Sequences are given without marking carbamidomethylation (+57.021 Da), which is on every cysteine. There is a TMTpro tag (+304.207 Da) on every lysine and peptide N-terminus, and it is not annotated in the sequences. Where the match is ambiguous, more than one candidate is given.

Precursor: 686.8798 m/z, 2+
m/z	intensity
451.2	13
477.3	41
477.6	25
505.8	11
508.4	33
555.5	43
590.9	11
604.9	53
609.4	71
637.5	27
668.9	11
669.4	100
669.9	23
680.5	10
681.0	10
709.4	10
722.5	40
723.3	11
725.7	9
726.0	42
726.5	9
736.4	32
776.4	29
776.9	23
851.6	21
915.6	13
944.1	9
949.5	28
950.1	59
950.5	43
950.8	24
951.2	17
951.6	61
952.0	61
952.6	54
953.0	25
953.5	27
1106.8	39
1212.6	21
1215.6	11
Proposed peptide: TSDQDAK (low); else GMAGDWK (very low)
Another sequence also explains some of the peaks.
Precursor neutral mass: 1371.745 Da
Fragment annotation (top candidate): y1 = 451.2 | y3 = 637.5 | b4 = 736.4 | b5 = 851.6 | y6-18 = 949.5

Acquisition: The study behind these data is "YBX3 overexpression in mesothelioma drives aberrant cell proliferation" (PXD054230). Species sampled: Homo sapiens. Conditions of this sample: material: cultured cells; mixed conditions: mesothelioma patient-derived cell lines 7T, 8T, 13T and healthy primary control cells. The protein sample was treated with trypsin for digestion. Acquisition details: instrument Orbitrap Fusion Lumos, fragmentation CID. Low-resolution MS/MS; allow 0.5 m/z on fragment masses.